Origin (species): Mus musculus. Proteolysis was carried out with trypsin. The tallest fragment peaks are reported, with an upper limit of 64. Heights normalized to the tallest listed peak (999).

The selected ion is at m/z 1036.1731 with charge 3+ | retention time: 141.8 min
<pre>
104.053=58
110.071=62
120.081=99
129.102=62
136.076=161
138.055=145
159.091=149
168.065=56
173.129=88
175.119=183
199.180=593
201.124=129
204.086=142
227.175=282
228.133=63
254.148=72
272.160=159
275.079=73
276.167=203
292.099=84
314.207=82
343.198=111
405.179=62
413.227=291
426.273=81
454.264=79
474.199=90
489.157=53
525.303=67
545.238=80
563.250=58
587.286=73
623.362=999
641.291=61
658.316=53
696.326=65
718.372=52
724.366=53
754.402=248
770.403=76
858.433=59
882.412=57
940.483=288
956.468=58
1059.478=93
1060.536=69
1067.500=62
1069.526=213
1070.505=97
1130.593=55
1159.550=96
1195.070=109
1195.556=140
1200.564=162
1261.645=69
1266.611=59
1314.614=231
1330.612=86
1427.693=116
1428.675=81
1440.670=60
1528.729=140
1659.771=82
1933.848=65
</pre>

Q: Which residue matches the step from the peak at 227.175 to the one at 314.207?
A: Measured gap 87.032 versus residue mass 87.032: a match to serine (S).

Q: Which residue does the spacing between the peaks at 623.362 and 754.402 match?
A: The difference is 131.040, which corresponds to methionine (M), residue mass 131.040.

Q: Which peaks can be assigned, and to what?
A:
| m/z | ion |
|---|---|
| 175.12 | y1+ +R |
| 276.17 | y2+ +T |
| 413.23 | y3+ +H |
| 623.36 | y5+ +PI |
| 754.40 | y6+ +M |
| 940.48 | y7+ +W |
| 1069.53 | y8+ +E |
| 1200.56 | y9+ +M |
| 1314.61 | y10+ +N |
| 1427.69 | y11+ +L |
| 1528.73 | y12+ +T |
| 1659.77 | y13+ +M |
| 1933.85 | y15+ +NC[+57.0215] |
| 1159.55 | y19++ |
| 1195.07 | y20++ +A |
| 1440.67 | y25++ |
| 227.18 | b2+ +LL |
| 314.21 | b3+ +S |
| 454.26 | b5-CH4SO+ |
| 587.29 | b6-H2O+ |
| 858.43 | b9-H2O+ |
| 199.18 | a2+ |
| 173.13 | internal-LS-CO |
| 201.12 | internal-LS |
| 228.13 | internal-IN |
| 254.15 | internal-SLA-H2O |
| 272.16 | internal-SLA |
| 275.08 | internal-NC[+57.0215] |
| 343.20 | internal-ASIA |
| 405.18 | internal-LSGM[+15.9949] |
| 104.05 | Imm-M |
| 110.07 | Imm-H |
| 159.09 | Imm-W |

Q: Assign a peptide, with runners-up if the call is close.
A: LLSGM[+15.9949]SLASIAINC[+57.0215]MTLNMEWMPIHTR
Estimated confidence: firm, 99%

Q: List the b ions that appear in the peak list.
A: b2 and b3.

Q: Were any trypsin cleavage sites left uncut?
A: Zero missed sites.

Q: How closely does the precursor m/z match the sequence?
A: Calculated m/z 1036.1720 implies an error of +1.1 ppm.